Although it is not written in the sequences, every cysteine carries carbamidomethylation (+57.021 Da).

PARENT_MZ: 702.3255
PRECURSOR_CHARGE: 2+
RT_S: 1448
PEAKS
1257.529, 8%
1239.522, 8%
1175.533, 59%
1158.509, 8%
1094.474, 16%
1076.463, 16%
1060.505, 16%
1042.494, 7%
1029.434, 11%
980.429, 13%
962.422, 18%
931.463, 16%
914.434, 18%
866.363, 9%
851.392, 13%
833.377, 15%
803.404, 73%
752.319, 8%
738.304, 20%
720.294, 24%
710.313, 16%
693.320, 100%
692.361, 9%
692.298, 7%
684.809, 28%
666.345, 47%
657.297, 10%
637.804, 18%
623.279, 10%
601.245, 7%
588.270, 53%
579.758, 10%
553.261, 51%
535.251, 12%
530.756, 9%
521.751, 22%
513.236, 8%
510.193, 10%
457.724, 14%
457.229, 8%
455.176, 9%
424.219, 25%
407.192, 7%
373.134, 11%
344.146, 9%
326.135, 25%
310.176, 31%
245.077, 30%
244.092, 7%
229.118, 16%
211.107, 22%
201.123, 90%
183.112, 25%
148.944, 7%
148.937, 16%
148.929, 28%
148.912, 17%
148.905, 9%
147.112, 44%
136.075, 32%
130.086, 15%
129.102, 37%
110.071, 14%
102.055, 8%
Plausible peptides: {"EVDEQHIENYK": "99%"}
Mods: none
Backbone bonds with an ion: 10 of 10
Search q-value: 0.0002
Source protein: Large ribosomal subunit protein uL6 (rplF, A0A2A6EDS4)
Location: 53-63
Protein's organism: Prevotella intermedia
Neutral mass: 1402.636 Da
Termini: one end was not made by the enzyme
Order not shown by the fragments: none
Peak labels:
147.112 y1 +K
310.176 y2 +Y
424.219 y3 +N
553.261 y4 +E
666.345 y5 +I
803.404 y6 +H
931.463 y7 +Q
1060.505 y8 +E
530.756 y8 2+
1175.533 y9 +D
588.270 y9 2+
637.804 y10 2+ +V
229.118 b2 +EV
344.146 b3 +D
601.245 b5 +EQ
738.304 b6 +H
851.392 b7 +I
980.429 b8 +E
1094.474 b9 +N
1257.529 b10 +Y
129.102 y1-H2O
130.086 y1-NH3
407.192 y3-NH3
535.251 y4-H2O
914.434 y7-NH3
457.229 y7-H2O 2+
457.724 y7-NH3 2+
1042.494 y8-H2O
521.751 y8-H2O 2+
1158.509 y9-NH3
579.758 y9-NH3 2+
211.107 b2-H2O
326.135 b3-H2O
455.176 b4-H2O
720.294 b6-H2O
833.377 b7-H2O
962.422 b8-H2O
1076.463 b9-H2O
1239.522 b10-H2O
102.055 a1
201.123 a2
710.313 a6
693.320 p-H2O 2+
244.092 internal EN
245.077 internal DE
373.134 internal DEQ
510.193 internal DEQH
110.071 imm(H)
136.075 imm(Y)

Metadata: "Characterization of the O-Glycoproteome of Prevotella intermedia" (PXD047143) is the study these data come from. The sample was taken from Prevotella intermedia ATCC 25611 = DSM 20706. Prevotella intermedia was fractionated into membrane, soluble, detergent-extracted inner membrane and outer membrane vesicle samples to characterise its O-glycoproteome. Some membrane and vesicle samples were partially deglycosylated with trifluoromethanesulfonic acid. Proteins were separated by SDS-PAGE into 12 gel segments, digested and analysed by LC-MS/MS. Conditions of this sample: strain: ATCC 25611. Peptides were produced with trypsin as the protease. Mass spectrometer used: Orbitrap Fusion Lumos.